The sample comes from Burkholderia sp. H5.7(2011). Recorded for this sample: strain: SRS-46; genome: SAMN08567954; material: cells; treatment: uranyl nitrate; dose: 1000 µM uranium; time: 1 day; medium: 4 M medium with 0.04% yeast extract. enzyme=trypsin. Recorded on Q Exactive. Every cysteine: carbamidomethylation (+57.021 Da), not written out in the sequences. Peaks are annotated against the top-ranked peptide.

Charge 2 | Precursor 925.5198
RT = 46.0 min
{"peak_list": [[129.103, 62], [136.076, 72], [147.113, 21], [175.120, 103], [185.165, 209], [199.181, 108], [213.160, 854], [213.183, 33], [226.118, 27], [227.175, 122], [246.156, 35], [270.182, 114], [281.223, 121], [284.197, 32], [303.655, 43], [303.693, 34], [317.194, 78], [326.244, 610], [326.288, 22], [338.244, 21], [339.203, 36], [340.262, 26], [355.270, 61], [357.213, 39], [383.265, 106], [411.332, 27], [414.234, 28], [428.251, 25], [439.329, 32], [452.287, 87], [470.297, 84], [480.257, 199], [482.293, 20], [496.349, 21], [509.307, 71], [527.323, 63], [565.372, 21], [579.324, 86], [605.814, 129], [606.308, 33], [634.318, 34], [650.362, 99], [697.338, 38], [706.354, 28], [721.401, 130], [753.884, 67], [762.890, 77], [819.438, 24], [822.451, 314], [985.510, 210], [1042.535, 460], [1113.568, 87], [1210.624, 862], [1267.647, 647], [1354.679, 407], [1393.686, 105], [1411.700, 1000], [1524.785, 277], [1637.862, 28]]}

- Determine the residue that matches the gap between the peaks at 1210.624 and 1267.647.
  Observed difference: 57.023. Matching residue: glycine (G). Residue mass: 57.021.

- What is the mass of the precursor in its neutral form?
  With 1.00728 as the proton mass, (m/z − 1.00728) × 2 = 1849.025 Da.

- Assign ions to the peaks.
  y15	1411.70
y12	1210.62
b2	213.16
y13	1267.65
b3	326.24
y10	1042.54
y14	1354.68
y8	822.45
y16	1524.79
y9	985.51
a2	185.17
y4	480.26
y7	721.40
y12++	605.81
internal LI	227.18
internal LI-CO	199.18
y15-H2O	1393.69
y1	175.12
y6	650.36
y11	1113.57
y5	579.32
y3	317.19
y16++	762.89
imm(Y)	136.08
y16-H2O++	753.88
y2	246.16
internal ILG	284.20
b4	439.33
y17	1637.86
y15++	706.35
internal GPA	226.12
a4	411.33
internal LIL	340.26
y17++	819.44
b6-H2O	565.37
b5	496.35

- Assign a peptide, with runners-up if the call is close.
  1. VLILGSGPAGYTAAVYAAR, 0.99

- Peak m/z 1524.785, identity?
  Assignment for m/z 1524.785: y16, i.e. the last 16 residues (LGSGPAGYTAAVYAAR), charge 1+.

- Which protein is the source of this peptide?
  Thioredoxin reductase (trxB, A0A2S8I553, Burkholderia cepacia), residues 9 to 27; the same sequence is also encoded elsewhere (other genes: 9).

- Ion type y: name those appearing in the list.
  y1, y2, y3, y4, y5, y6, y7, y8, y9, y10, y11, y12, y13, y14, y15, y16 and y17.